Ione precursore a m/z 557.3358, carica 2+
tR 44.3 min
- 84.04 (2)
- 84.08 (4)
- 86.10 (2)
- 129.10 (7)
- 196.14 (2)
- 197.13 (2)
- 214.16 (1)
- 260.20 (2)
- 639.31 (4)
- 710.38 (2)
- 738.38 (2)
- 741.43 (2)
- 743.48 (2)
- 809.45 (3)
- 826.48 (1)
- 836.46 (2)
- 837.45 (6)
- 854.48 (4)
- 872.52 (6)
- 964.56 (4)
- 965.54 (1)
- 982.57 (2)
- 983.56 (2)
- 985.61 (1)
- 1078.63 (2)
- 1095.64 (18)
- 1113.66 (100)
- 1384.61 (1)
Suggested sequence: QLEERVVKL (confidence 0.99)
Modified residues: none | Molecular formula: C49H88N14O15 | Theoretical neutral mass: 1112.6554 Da | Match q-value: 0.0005 | Residues whose order the peaks leave open: E4-V7
Fragment annotation: 84.04 is imm(E-H2O) | 84.08 is imm(K-NH3) | 86.10 is imm(L/I) | 214.16 is a2 | 260.20 is y2 | 639.31 is b5-NH3 | 738.38 is b6-NH3 | 743.48 is y6 | 826.48 is a7 | 836.46 is b7-H2O | 837.45 is b7-NH3 | 854.48 is b7 | 872.52 is y7 | 964.56 is b8-H2O | 965.54 is b8-NH3 | 982.57 is b8 | 985.61 is y8 | 1113.66 is prec

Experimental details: Sample source (organism): Homo sapiens. Conditions of this sample: run type: fraction series; strain: SK-N-MC expressing HLA-A*02:01; material: cells; health: Ewing sarcoma; treatment: untreated; extract: HLA class I peptides (bb7.2 immunoprecipitation); fraction: 9. Which protease was used? None; the peptides were measured undigested. The peptides were measured on Orbitrap Fusion.